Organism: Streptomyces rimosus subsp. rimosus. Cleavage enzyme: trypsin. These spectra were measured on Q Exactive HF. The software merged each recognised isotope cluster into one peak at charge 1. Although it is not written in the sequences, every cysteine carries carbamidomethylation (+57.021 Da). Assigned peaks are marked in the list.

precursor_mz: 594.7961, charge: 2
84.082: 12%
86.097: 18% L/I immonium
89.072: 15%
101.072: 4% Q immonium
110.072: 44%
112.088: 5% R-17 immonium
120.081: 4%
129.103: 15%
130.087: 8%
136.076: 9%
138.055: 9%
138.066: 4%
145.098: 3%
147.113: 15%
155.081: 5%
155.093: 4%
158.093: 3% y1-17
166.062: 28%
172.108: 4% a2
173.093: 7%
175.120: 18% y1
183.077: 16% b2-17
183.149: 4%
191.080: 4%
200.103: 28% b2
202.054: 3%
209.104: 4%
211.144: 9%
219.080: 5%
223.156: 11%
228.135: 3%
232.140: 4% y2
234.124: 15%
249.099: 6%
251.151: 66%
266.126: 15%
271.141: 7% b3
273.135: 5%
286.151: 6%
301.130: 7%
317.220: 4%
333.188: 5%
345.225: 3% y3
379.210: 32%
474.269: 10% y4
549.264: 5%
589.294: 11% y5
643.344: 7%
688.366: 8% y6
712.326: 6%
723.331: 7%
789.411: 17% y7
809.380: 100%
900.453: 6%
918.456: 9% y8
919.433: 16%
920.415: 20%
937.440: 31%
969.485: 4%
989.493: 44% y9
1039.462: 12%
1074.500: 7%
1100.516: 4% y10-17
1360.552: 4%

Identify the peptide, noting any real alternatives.
AQAETVDELGR [very strong, 99%]

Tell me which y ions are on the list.
y1, y2, y3, y4, y5, y6, y7, y8 and y9.

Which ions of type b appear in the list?
b2 and b3.

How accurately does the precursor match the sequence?
Theory gives m/z 594.7964; the error is then -0.5 ppm.